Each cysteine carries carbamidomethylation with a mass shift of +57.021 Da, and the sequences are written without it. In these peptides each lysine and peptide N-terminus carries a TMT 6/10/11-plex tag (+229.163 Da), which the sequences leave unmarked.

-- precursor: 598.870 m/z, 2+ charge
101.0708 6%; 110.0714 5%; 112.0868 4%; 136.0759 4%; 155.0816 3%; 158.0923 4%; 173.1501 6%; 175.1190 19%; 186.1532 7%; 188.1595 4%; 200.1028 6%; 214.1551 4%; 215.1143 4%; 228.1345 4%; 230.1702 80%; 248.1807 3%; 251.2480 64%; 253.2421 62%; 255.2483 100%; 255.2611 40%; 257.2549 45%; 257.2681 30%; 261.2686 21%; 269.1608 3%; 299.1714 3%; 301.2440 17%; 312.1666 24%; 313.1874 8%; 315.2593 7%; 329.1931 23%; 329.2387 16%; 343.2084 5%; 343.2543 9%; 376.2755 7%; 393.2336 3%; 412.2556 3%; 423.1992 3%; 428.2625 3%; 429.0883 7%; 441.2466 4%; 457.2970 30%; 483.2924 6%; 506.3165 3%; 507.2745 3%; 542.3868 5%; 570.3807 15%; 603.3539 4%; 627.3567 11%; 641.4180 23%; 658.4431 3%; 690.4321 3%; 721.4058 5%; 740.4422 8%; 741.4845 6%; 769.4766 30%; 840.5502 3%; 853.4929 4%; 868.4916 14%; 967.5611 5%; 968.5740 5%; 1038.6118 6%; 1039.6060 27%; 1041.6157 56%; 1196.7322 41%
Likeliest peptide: VQIAQVPGR
Conf.: 99%
PTMs: only the fixed ones
Elemental formula: C50[13C]4H94N15[15N]O14
Calculated monoisotopic mass: 1195.7240 Da
Explained intensity: 41%
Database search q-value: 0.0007
Observed mass: 1195.725 Da
Peaks accounted for: y1+ +R (175.12); y3+ +PG (329.19); y4+ +V (428.26); y6+ +AQ (627.36); y7+ +I (740.44); y8+ +Q (868.49); b1+ +V (329.24); b2+ +Q (457.30); b3+ +I (570.38); b4+ +A (641.42); b5+ +Q (769.48); y1-NH3+ (158.09); y2-NH3+ (215.11); y3-NH3+ (312.17); a1+ (301.24); a3+ (542.39); a5+ (741.48); precursor+ (1196.73); internal AQV (299.17); internal QIA (313.19); internal IAQV (412.26); internal QIAQ (441.25); imm. Q (101.07); imm. R-NH3 (112.09); whole tag (230.17)

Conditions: This sample is of Cyprinodon variegatus origin. Recorded for this sample: run type: fraction series; material: liver; sex: male; TMT mix: 5 ethinyl estradiol 100 ng/L pools and 5 solvent control (DMSO) pools; time: 7 days exposure. The protein sample was treated with trypsin for digestion. MS instrument: LTQ Orbitrap Elite.